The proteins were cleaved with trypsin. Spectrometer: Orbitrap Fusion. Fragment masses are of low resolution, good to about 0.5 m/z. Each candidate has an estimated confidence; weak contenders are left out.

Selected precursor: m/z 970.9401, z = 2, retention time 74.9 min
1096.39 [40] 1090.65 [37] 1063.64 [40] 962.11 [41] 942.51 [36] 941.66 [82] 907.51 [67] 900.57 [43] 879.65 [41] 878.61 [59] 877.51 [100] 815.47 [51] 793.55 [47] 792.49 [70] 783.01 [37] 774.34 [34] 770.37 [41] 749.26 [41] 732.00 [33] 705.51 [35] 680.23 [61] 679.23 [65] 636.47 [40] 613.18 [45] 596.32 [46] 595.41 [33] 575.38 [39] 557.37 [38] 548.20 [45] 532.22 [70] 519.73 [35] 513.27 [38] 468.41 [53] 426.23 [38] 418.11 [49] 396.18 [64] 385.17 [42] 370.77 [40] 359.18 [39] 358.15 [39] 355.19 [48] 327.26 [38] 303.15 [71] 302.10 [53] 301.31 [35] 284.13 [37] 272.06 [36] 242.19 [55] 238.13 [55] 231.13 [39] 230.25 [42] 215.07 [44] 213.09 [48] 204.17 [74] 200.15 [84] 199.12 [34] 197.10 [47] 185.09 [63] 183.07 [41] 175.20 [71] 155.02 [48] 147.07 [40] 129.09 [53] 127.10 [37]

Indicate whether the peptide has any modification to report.
Yes, it is modified: oxidation on M3 and oxidation on M9.

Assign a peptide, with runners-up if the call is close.
GPM[Oxidation]GTAQDM[Oxidation]LDLFGGDVGK
Certainty: 99%

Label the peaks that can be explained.
127.10  a2+
129.09  y1-H2O+
147.07  y1+
155.02  b2+
204.17  y2+
302.10  b3+
303.15  y3+
359.18  b4+
418.11  y4+
532.22  y6+
679.23  y7+
774.34  b8+
792.49  y8+
907.51  y9+
962.11  p-H2O++

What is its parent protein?
Adenylosuccinate lyase (purB, A0R4I6), residues 190 to 208.

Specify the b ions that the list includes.
b2, b3, b4 and b8.